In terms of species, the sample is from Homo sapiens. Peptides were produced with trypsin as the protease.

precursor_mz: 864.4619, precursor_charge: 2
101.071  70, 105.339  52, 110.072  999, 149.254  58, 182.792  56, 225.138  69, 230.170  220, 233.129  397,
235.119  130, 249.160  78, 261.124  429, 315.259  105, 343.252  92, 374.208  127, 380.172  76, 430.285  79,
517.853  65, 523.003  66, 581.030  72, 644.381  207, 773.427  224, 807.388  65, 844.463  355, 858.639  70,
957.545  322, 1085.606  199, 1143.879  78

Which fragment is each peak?
343.25 b1 +[TMT6plex]-I; 430.29 b2 +S; 644.38 b4 +VD; 773.43 b5 +E; 844.46 b6 +A; 957.55 b7 +L; 1085.61 b8 +Q; 315.26 a1; 233.13 int. PY-CO; 235.12 int. HP; 261.12 int. PY; 374.21 int. PYI; 101.07 imm Q; 110.07 imm H; 230.17 intact tag

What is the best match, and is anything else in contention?
[TMT6plex]-ISVDEALQHPYIN
P(correct): 0.99

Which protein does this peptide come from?
Mitogen-activated protein kinase 8 (MAPK8, P45983), residues 310 to 322.

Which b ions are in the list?
b1, b2, b4, b5, b6, b7 and b8.

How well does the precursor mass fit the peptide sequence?
0.0 ppm, based on a calculated m/z of 864.4619.

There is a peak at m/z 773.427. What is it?
m/z 773.427, ion b5, the first 5 residues (ISVDE), charge 1+.